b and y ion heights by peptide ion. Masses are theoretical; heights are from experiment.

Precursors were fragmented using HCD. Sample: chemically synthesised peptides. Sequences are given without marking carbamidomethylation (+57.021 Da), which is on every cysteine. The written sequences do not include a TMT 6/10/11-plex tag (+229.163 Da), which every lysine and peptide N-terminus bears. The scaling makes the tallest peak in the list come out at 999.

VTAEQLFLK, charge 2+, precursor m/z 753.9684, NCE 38
[
  (1178.698 250) y8
  (1131.661 120) b8
  (1077.651 130) y7
  (1018.577 290) b7
  (1006.613 130) y6
  (877.571 150) y5
  (871.509 450) b6
  (758.425 679) b5
  (749.512 290) y4
  (636.428 559) y3
  (630.366 529) b4
  (501.323 320) b3
  (489.360 569) y2
  (430.286 440) b2
  (376.276 999) y1
  (329.239 859) b1
]

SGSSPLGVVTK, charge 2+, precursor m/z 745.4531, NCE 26
[
  (1173.704 300) y10
  (1116.683 80) y9
  (1114.631 230) b10
  (1029.651 270) y8
  (1013.583 480) b9
  (942.619 999) y7
  (914.514 609) b8
  (815.446 220) b7
  (758.425 390) b6
  (732.482 509) y5
  (675.460 130) y4
  (576.392 490) y3
  (548.288 909) b4
  (477.323 609) y2
  (461.256 290) b3
  (376.276 460) y1
  (374.224 150) b2
  (317.202 250) b1
]

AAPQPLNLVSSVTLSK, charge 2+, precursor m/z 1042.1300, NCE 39
[
  (1712.016 60) y14
  (1486.904 210) y12
  (1406.820 20) b12
  (1389.851 40) y11
  (1276.767 110) y10
  (1220.720 20) b10
  (1162.724 90) y9
  (1133.688 100) b9
  (1049.640 190) y8
  (1034.620 130) b8
  (950.572 410) y7
  (921.536 190) b7
  (892.030 20) y15++
  (863.540 160) y6
  (856.511 20) y14++
  (807.493 90) b6
  (776.508 110) y5
  (743.956 20) y12++
  (694.409 20) b5
  (677.440 350) y4
  (597.356 649) b4
  (576.392 200) y3
  (469.297 80) b3
  (463.308 380) y2
  (376.276 300) y1
  (372.244 999) b2
  (301.207 659) b1
]

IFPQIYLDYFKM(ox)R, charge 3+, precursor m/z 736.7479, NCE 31
[
  (1219.692 50) b8
  (991.581 10) b6
  (933.495 30) y12++
  (859.961 30) y11++
  (828.518 30) b5
  (715.434 999) b4
  (495.276 80) y5++
  (490.323 40) b2
  (343.254 40) b1
  (175.119 20) y1
]

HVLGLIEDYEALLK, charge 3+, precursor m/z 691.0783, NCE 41
[
  (1398.747 10) b10
  (1269.704 20) b9
  (1209.656 10) y8
  (1106.641 300) b8
  (1080.614 20) y7
  (991.614 80) b7
  (965.587 40) y6
  (862.571 190) b6
  (802.524 140) y5
  (749.487 929) b5
  (699.877 10) b10++
  (673.481 390) y4
  (636.403 859) b4
  (602.444 390) y3
  (579.382 330) b3
  (553.824 460) b8++
  (496.311 100) b7++
  (489.360 969) y2
  (466.298 440) b2
  (431.789 110) b6++
  (376.276 999) y1
  (375.247 330) b5++
  (367.229 460) b1
  (318.705 410) b4++
  (290.194 40) b3++
  (233.652 10) b2++
]

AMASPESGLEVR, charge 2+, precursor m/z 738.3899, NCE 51
[
  (960.466 40) b8
  (903.444 50) b7
  (886.463 30) y8
  (816.412 70) b6
  (789.410 30) y7
  (687.370 10) b5
  (660.367 80) y6
  (590.317 599) b4
  (516.314 10) y4
  (503.285 549) b3
  (432.248 669) b2
  (403.230 30) y3
  (301.207 999) b1
  (274.187 509) y2
  (175.119 909) y1
]

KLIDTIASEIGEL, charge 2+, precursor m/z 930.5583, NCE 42
[
  (1429.867 25) b9
  (1300.824 25) b8
  (1213.792 75) b7
  (1142.755 75) b6
  (1029.671 225) b5
  (928.623 425) b4
  (813.596 100) b3
  (715.437 150) b9++
  (700.512 175) b2
  (650.916 350) b8++
  (607.400 974) b7++
  (587.428 400) b1
  (571.881 999) b6++
  (318.166 25) y3
  (132.102 75) y1
]

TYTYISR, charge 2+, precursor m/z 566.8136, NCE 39
[
  (958.508 140) b6
  (871.476 190) b5
  (802.409 200) y6
  (758.392 679) b4
  (639.346 110) y5
  (595.329 789) b3
  (538.298 100) y4
  (494.281 210) b2
  (375.235 80) y3
  (331.218 290) b1
  (262.151 140) y2
  (175.119 999) y1
]

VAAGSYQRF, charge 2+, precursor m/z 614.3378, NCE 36
[
  (906.488 310) b7
  (899.437 999) y8
  (828.400 280) y7
  (778.430 430) b6
  (757.363 190) y6
  (700.341 40) y5
  (615.366 829) b5
  (613.309 50) y4
  (531.798 290) b8++
  (528.334 240) b4
  (471.313 210) b3
  (450.246 50) y3
  (400.276 260) b2
  (329.239 470) b1
  (322.187 50) y2
  (166.086 80) y1
]